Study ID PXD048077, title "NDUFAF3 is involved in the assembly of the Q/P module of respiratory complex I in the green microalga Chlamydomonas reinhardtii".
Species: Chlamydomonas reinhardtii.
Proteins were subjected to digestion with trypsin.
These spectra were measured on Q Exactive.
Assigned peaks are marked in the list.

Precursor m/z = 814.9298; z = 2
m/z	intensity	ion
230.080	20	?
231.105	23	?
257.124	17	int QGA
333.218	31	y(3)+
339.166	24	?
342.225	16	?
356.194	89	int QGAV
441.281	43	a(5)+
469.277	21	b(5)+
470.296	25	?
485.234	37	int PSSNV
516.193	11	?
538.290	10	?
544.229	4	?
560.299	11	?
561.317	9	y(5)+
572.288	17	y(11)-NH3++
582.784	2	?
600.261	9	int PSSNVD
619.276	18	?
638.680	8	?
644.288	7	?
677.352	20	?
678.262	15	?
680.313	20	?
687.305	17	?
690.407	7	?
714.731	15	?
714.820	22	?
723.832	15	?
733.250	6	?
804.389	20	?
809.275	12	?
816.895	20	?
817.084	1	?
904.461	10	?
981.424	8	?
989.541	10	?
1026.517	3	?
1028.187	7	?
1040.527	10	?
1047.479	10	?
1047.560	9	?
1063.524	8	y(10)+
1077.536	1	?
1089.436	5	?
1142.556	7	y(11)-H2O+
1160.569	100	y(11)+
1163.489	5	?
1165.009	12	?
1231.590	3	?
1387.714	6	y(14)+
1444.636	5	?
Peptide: IQGAVPSSNVDDLVSK
Posterior probability: 90%
PTMs: none | Chemical formula: C69H117N19O26 | Precursor error: +2.0 ppm | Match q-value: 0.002 | Source protein: UBX domain-containing protein (CHLRE_06g293900v5, A0A2K3DQG3) | Residues: 11-26 | Species: Chlamydomonas reinhardtii | Observed mass: 1627.845 Da | Order not shown by the fragments: I1-Q2, G3-V5, S7-D11, D12-L13, V14-K16